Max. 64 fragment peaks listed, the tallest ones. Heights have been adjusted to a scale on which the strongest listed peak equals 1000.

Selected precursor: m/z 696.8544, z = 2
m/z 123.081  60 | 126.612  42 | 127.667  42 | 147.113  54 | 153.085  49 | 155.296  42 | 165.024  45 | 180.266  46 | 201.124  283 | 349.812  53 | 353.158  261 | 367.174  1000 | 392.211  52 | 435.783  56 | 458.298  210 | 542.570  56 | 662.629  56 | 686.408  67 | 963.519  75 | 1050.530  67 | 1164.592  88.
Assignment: DINSNYIDPTIK (prob. 99%)
Mods: none
Calculated monoisotopic mass: 1391.6933 Da
Share of listed intensity explained: 29%
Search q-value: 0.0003
Source protein: Uncharacterized protein (PBANKA_1341700, A0A509ANY9)
Precursor neutral mass: 1391.694 Da
Order not shown by the fragments: D1-I2, N3-S4, N5-Y6, I7-D8, P9-I11
Fragment annotation:
147.113 → y1
201.124 → a2
458.298 → y4
686.408 → y6
963.519 → y8
1164.592 → y10

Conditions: organism=Plasmodium berghei ANKA. The study examines how the cGMP-dependent protein kinase PKG controls calcium signals in malaria parasites through its partner protein ICM1. Phosphoproteomic analysis in Plasmodium berghei gametocytes maps a densely phosphorylated ICM1 region whose phosphorylation depends on PKG activity. Protein digestion was performed with trypsin. Instrument for these spectra: Orbitrap Fusion Lumos.